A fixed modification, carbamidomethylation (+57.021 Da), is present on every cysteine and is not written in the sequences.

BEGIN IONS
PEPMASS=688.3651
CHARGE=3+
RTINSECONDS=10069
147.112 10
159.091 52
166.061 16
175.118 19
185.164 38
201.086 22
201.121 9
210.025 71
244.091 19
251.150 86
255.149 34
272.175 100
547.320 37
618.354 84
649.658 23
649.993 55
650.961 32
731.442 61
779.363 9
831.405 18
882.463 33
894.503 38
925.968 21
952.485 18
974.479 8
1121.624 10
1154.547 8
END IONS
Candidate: WIDQAQSLNLYIAGASGKK
Chance of being right: 0.90
Lower-ranked matches: none
Formula: C93H147N25O28
Theoretical neutral mass: 2062.0847 Da
Precursor error: -5.5 ppm
Intensity explained: 49%
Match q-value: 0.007
From protein: Ribonucleoside-diphosphate reductase (nrdA, Q88NM8)
Protein positions: 869-887
Organism: Pseudomonas putida
Observed mass: 2062.073 Da
Stretches of unproven order: W1-I2, D3-L8, N9-L10, G14-K18
Peak identities: {"y1": 147.112, "imm W": 159.091, "internal-SL": 201.121, "internal-DQ": 244.091, "a2": 272.175, "y6": 547.320, "y7": 618.354, "y8": 731.442, "y17(2+)": 882.463, "y9": 894.503, "y11": 1121.624}

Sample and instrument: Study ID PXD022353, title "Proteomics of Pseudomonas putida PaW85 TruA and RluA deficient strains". Sample origin: Pseudomonas putida KT2440. Sample conditions: strain: PaW85 (KT2440 isogenic); material: whole cells; genotype: truA deletion; medium: M9 glucose + casamino acids; time: mid-log phase. The digesting enzyme was trypsin. The experiment used LTQ Orbitrap XL as its mass spectrometer.